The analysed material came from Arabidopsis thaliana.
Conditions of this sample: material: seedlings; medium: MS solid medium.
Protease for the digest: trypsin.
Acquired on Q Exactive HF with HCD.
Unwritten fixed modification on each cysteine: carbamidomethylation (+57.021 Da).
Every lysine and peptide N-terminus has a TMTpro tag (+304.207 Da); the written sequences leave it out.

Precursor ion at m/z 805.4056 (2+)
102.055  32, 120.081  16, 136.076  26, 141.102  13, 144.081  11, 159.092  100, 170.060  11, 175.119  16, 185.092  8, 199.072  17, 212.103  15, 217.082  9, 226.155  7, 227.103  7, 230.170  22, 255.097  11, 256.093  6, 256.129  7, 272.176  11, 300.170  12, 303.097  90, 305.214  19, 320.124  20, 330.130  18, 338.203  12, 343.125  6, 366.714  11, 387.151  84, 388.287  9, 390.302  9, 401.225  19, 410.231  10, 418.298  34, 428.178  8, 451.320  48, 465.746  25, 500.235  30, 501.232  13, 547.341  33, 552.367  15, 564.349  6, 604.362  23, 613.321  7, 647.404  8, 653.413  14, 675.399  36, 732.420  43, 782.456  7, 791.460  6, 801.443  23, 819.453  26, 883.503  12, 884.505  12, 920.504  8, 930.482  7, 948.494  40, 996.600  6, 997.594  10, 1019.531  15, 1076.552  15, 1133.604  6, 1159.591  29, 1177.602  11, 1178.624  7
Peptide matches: {"LEGAGSEAGTLWD": "almost certain, 99%"}
Modifications: only the fixed ones | Theoretical neutral mass: 1608.7956 Da | Precursor error: +0.6 ppm | Explained intensity: 43% | Cleavages seen: 11 of 12
Fragment assignments: 320.124: y2 | 418.298: b1 | 547.341: b2 | 604.362: b3 | 675.399: b4 | 732.420: b5 | 819.453: b6 | 948.494: b7 | 1019.531: b8 | 1076.552: b9 | 1177.602: b10 | 801.443: b6-H2O | 930.482: b7-H2O | 1159.591: b10-H2O | 390.302: a1 | 647.404: a4 | 791.460: a6 | 920.504: a7 | 102.055: immonium E | 159.092: immonium W | 305.214: whole tag